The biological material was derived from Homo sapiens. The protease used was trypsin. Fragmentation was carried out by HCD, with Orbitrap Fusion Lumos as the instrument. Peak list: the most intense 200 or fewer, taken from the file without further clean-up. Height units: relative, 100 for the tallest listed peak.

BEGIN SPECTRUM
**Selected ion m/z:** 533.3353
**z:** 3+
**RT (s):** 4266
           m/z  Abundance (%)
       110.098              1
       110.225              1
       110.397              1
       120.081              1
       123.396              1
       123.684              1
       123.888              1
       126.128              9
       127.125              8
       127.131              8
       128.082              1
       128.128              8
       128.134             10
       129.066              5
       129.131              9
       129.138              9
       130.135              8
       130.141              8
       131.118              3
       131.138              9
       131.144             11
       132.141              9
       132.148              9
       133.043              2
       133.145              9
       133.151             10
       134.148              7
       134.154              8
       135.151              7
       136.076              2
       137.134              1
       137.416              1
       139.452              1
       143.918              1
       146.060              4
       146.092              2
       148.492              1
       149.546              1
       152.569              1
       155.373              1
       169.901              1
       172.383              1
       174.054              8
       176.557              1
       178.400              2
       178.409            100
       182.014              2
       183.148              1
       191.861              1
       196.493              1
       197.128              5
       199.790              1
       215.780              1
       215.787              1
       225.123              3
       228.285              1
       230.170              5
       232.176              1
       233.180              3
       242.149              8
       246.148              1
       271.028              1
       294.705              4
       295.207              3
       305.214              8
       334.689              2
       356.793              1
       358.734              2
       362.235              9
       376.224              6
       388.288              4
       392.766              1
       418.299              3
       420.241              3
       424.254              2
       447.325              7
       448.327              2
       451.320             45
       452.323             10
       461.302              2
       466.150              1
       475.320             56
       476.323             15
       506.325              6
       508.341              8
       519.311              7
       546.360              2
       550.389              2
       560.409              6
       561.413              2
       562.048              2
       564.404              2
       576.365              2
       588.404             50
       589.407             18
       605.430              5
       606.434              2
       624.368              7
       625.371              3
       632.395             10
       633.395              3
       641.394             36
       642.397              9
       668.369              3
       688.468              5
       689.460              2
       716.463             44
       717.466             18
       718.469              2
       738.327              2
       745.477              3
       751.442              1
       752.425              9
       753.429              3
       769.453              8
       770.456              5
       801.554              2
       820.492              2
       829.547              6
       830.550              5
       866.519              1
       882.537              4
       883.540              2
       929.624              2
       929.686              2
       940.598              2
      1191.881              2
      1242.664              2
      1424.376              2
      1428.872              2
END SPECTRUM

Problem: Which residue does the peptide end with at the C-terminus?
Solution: It is lysine (K).

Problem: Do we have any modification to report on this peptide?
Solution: Yes: a TMTpro tag on the N-terminus, oxidation to kynurenine on W7 and a TMTpro tag on K8.

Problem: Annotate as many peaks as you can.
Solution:
* 451.320 = y1 +K[TMTpro]
* 641.394 = y2 +W[Trp->Kynurenin]
* 769.453 = y3 +Q
* 882.537 = y4 +L
* 362.235 = b1 +[TMTpro]-G
* 475.320 = b2 +L
* 588.404 = b3 +L
* 716.463 = b4 +Q
* 829.547 = b5 +L
* 624.368 = y2-NH3
* 751.442 = y3-H2O
* 752.425 = y3-NH3
* 447.325 = a2
* 560.409 = a3
* 688.468 = a4
* 801.554 = a5
* 242.149 = LQ internal
* 305.214 = tag ion
* 126.128 = reporter
* 127.125 = reporter
* 127.131 = reporter
* 128.128 = reporter
* 128.134 = reporter
* 129.131 = reporter
* 129.138 = reporter
* 130.135 = reporter
* 130.141 = reporter
* 131.138 = reporter
* 131.144 = reporter
* 132.141 = reporter
* 132.148 = reporter
* 133.145 = reporter
* 133.151 = reporter
* 134.148 = reporter
* 134.154 = reporter
* 135.151 = reporter
* 448.327 = a2 iso1
* 452.323 = y1 iso1
* 476.323 = b2 iso1
* 561.413 = a3 iso1
* 589.407 = b3 iso1
* 625.371 = y2-NH3 iso1
* 642.397 = y2 iso1
* 717.466 = b4 iso1
* 718.469 = b4 iso2
* 753.429 = y3-NH3 iso1
* 770.456 = y3 iso1
* 830.550 = b5 iso1
* 883.540 = y4 iso1

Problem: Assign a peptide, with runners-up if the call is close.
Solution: [TMTpro]-GLLQLQW[Trp->Kynurenin]K[TMTpro], 0.90

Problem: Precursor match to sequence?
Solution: Calculation gives m/z 533.3356, hence an error of -0.5 ppm.